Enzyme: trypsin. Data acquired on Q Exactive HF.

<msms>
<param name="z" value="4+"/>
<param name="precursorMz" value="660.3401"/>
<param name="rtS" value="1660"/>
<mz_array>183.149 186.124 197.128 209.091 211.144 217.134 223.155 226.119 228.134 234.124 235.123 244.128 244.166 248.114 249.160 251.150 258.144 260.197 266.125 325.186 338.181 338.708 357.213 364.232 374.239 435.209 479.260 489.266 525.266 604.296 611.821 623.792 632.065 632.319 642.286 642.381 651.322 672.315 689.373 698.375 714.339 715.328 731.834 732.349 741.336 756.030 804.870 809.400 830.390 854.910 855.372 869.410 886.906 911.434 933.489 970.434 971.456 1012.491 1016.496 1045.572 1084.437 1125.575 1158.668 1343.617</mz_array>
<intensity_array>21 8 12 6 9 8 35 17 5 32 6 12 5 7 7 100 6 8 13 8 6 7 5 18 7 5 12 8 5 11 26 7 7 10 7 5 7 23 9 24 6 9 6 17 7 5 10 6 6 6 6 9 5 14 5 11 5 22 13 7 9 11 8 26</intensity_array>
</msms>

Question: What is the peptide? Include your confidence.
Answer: LHIDKPINVGAHPFETHQDDNIK
Confidence: 0.99
Alternative assignments: nothing close

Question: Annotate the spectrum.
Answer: 251.150 is b2, 223.155 is a2, 1343.617 is y11, 672.315 is y11++, 183.149 is internal-PI-CO, 364.232 is b3, 732.349 is y6, 911.434 is y16++, 1016.496 is y18++, 266.125 is internal-HQ, 244.128 is internal-DK, 479.260 is b4, 604.296 is y5, 804.870 is y14++, 632.319 is y22++++ iso1, 715.328 is y6-NH3, 869.410 is y7, 211.144 is internal-PI, 325.186 is internal-PIN, 260.197 is y2, 489.266 is y4, 1158.668 is b11, 623.792 is y10++, 632.065 is y22++++, 374.239 is y3, 714.339 is y6-H2O, 731.834 is y12-H2O++, 228.134 is internal-IN, 357.213 is y3-NH3, 435.209 is y7++